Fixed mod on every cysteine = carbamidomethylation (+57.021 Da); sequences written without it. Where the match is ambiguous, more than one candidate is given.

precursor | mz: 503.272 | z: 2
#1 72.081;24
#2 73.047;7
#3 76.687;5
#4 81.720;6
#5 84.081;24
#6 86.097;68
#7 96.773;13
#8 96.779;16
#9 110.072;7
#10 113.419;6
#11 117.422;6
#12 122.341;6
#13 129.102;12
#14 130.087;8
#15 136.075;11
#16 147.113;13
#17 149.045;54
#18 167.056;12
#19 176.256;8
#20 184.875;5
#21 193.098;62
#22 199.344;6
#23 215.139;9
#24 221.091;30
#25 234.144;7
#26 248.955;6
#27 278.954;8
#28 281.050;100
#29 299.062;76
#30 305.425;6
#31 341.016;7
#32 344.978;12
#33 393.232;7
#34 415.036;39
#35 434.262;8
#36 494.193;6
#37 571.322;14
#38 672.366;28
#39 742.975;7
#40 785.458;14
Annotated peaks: 147.113 (y1 +K) | 234.144 (y2 +S) | 434.262 (y4 +SL) | 571.322 (y5 +H) | 672.366 (y6 +T) | 785.458 (y7 +I) | 393.232 (y7 2+) | 221.091 (b2 +GY) | 129.102 (y1-H2O) | 130.087 (y1-NH3) | 193.098 (a2) | 84.081 (imm. K-NH3) | 86.097 (imm. L/I) | 110.072 (imm. H) | 136.075 (imm. Y)
Hits:
1. GYITHSLSK [high, 99%]
From protein: Uncharacterized protein YczJ (yczJ, O31484)
Location: 34-42
Observed mass: 1004.529 Da

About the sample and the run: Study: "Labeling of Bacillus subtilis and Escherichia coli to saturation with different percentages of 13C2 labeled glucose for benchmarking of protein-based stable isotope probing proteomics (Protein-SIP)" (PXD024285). Species in the dataset: Escherichia coli and Bacillus subtilis subsp. subtilis 6051-HGW. The proteins had been digested by trypsin. Instrument: Q Exactive Plus (fragmentation by HCD).